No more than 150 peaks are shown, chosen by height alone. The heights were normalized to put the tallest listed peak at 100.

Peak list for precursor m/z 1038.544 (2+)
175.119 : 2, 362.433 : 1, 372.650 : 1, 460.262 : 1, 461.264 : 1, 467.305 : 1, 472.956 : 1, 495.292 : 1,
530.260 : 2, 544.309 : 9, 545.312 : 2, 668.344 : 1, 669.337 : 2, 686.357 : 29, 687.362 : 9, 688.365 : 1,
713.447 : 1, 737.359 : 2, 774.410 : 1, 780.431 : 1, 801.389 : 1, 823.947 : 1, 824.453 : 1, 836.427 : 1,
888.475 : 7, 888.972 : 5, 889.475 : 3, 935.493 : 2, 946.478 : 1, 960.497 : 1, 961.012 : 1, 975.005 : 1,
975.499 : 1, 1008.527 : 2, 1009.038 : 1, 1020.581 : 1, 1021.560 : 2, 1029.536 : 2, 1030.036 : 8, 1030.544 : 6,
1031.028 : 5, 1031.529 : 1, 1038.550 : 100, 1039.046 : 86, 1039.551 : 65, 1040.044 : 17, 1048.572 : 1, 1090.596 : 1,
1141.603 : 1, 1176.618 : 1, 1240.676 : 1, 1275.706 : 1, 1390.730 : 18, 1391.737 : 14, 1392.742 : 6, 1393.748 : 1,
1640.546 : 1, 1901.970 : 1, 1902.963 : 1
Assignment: KGDEVHAVVLQVDPERER (confident)
PTMs: none
Matched intensity: 92%
Cleavages seen: 12 of 17
Precursor neutral mass: 2075.073 Da
Order not shown by the fragments: K1-D3, H6-A7, P14-E15, R16-E17
Marked peaks: precursor++ = 1038.550, precursor++ isotope = 1039.046, precursor++ 2nd isotope = 1039.551, y5 = 686.357, b13 = 1390.730, precursor++ 3rd isotope = 1040.044, b13 isotope = 1391.737, y5 isotope = 687.362, precursor-NH3++ = 1030.036, y15++ = 888.475, precursor-NH3++ isotope = 1030.544, b13 2nd isotope = 1392.742, y15++ isotope = 888.972, y15++ 2nd isotope = 889.475, precursor-H2O++ = 1029.536, y1 = 175.119, b7 = 737.359, y5-NH3 = 669.337, b9 = 935.493, b17 isotope = 1902.963, y14++ = 823.947, y3 = 460.262, b12 = 1275.706, b8 = 836.427, b10 = 1048.572, b17 = 1901.970, b13 3rd isotope = 1393.748, y13++ = 774.410, y9 = 1141.603, a10 = 1020.581, b11 = 1176.618, y5 2nd isotope = 688.365, y6 = 801.389, y14++ isotope = 824.453, y10 = 1240.676, y3 isotope = 461.264, y5-H2O = 668.344

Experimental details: Environmental isolates cultivated from high-altitude Andean lakes were identified by tandem mass spectrometry proteotyping and compared with 16S rRNA gene sequencing. This dataset holds the shotgun proteome of isolate SS13, a potential new genus related to Chromatiaceae/Alteromonadaceae, searched against a Rheinheimera pan-proteome and its own genome-derived database. Recorded for this sample: organism: unclassified Chromatiaceae bacterium; strain: isolate SS13; material: cells. The peptides come from proteins digested with trypsin. The instrument was Q Exactive HF.